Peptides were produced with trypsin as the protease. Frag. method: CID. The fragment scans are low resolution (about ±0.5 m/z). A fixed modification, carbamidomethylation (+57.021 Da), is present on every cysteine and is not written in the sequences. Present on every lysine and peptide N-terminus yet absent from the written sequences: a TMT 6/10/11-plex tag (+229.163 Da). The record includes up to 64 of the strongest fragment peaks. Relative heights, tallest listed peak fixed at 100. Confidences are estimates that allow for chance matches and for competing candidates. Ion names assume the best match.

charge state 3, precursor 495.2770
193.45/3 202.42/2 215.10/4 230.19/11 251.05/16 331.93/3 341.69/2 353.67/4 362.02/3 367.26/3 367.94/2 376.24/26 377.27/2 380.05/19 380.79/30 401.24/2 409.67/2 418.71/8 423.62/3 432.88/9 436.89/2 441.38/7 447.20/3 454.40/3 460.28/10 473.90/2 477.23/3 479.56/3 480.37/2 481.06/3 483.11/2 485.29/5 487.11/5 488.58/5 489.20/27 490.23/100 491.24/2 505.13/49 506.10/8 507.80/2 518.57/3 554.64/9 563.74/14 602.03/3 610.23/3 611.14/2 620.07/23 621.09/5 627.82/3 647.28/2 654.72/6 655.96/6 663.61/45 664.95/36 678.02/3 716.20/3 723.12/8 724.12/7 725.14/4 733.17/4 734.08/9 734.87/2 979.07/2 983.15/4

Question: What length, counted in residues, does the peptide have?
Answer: 8 residues in total.

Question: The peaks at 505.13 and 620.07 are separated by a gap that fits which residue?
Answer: The peaks are 114.94 apart, matching aspartate (D) with residue mass 115.03.

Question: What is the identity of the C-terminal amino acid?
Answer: K = lysine.

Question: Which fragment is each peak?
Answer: 505.13 = y2 +EK; 620.07 = y3 +D; 251.05 = b2++ +RD; 432.88 = b5++ +YSI; 490.23 = b6++ +D; 554.64 = b7++ +E; 376.24 = y1 or b4++; 489.20 = precursor-H2O+++; 506.10 = y2 iso1; 621.09 = y3 iso1

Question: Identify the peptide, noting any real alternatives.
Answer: RDYSIDEK
Confidence in the match: 99%
Runners-up: none

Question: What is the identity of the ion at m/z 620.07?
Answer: You are looking at y3 at m/z 620.07, which corresponds to the last 3 residues (DEK), charge 1+.

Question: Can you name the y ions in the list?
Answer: y2 and y3.

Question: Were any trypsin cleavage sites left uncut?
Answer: 1: after R1.

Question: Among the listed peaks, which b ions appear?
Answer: b2, b5, b6 and b7.